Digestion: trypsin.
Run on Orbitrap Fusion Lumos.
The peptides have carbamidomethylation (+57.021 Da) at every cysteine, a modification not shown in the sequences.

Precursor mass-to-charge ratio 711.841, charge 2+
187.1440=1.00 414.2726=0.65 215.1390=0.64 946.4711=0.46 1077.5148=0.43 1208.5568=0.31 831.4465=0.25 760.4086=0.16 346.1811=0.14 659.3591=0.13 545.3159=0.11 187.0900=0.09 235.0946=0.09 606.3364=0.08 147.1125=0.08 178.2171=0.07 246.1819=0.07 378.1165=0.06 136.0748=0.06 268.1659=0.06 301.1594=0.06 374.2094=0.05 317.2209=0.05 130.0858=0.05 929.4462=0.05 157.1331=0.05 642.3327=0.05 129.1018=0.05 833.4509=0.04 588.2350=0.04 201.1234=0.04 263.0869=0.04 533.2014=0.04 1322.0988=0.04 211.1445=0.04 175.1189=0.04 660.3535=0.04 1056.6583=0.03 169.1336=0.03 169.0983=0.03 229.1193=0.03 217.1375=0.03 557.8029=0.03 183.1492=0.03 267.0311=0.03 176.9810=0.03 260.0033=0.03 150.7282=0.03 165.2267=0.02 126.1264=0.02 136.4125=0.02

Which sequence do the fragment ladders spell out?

Charge 2+ and m/z 711.841 put the neutral mass of the precursor at 1421.667 Da.

y series, read from the C-terminus, starting from water plus a proton (19.018):
y1 147.1125: +128.0947 = K
y2 246.1819: +99.0694 = V
y3 317.2209: +71.0390 = A
y4 414.2726: +97.0517 = P
y5 545.3159: +131.0433 = M
y6 659.3591: +114.0432 = N
y7 760.4086: +101.0495 = T
y8 831.4465: +71.0379 = A
y9 946.4711: +115.0246 = D
y10 1077.5148: +131.0437 = M
y11 1208.5568: +131.0420 = M
From the last y ion up to MH+: 214.12 = tentatively L/I + T, order unknown

Reading from the N-terminal end, the b series starts at a proton (1.007):
b2 215.1390: +214.1317 = tentatively L/I + T, order unknown
b3 346.1811: +131.0421 = M

From these steps alone: <gap 214.1317>MMDATNMPAVK.

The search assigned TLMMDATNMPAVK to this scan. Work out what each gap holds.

214.1317 Da is TL, whose residues add up to 214.132.
Whole peptide: calculated 1421.672 Da, measured 1421.667.

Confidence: 0.99
Annotated peaks: 129.1018 = y1-H2O, 130.0858 = y1-NH3, 147.1125 = y1, 169.0983 = internal PA, 187.1440 = a2, 215.1390 = b2, 246.1819 = y2, 268.1659 = internal PAV, 317.2209 = y3, 346.1811 = b3, 378.1165 = internal MMD, 414.2726 = y4, 545.3159 = y5, 642.3327 = y6-NH3, 659.3591 = y6, 760.4086 = y7, 831.4465 = y8, 929.4462 = y9-NH3, 946.4711 = y9, 1077.5148 = y10, 1208.5568 = y11